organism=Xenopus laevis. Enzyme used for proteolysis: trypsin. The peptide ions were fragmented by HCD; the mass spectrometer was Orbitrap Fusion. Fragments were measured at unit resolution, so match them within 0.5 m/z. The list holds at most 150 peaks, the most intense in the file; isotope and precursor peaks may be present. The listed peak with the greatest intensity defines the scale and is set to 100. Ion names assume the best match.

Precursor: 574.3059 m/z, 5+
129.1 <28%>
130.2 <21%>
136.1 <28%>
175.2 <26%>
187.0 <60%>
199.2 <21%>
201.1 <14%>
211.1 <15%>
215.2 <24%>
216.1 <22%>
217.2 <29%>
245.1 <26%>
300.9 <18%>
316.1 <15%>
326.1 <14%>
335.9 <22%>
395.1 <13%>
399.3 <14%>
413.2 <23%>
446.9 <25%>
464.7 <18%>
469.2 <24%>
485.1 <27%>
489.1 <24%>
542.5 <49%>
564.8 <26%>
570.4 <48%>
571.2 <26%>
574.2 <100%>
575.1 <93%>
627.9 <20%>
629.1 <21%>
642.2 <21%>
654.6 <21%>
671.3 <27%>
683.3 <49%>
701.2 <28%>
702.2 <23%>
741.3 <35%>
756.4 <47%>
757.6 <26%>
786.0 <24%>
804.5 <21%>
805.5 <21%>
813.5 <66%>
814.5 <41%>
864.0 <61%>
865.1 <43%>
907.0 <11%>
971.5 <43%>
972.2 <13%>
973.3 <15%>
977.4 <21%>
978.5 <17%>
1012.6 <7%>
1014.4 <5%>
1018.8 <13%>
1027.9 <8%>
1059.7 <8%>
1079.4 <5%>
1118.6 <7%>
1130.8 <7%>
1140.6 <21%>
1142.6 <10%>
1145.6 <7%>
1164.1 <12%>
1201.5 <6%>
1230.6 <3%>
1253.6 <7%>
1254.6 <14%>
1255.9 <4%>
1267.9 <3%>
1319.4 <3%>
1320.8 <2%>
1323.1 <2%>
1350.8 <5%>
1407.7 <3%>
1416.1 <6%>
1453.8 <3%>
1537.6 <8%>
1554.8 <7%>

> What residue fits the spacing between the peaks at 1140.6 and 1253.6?
The peaks are 113.0 apart, matching leucine or isoleucine (L/I) with residue mass 113.1.

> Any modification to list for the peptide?
No reportable modification.

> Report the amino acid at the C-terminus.
R, that is, arginine.

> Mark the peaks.
136.1	imm(Y)
175.2	y1
217.2	a2
245.1	b2
335.9	y5^2+
395.1	y3-H2O
413.2	y3
542.5	y4 or y13^3+
701.2	b6
741.3	y6
756.4	y12^2+
813.5	y13^2+
864.0	y14^2+
971.5	y16^2+
977.4	y8
1014.4	b17^2+
1018.8	y17-H2O^2+
1027.9	y17^2+
1140.6	y9
1164.1	b20^2+
1253.6	y10
1255.9	y21^2+

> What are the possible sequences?
MLLTEILLDVTNEEIYHVAKETHR (0.99)

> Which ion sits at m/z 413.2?
Peak m/z 413.2 -> y3: the last 3 residues (THR), charge 1+.

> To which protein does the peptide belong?
PNN-interacting serine/arginine-rich protein S homeolog isoform X1 (pnisr.S, A0A1L8G322), residues 342 to 365; it is shared, with other genes numbering 1.

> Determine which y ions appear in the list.
y1, y3, y5, y6, y8, y9, y10, y12, y13, y14, y16, y17 and y21.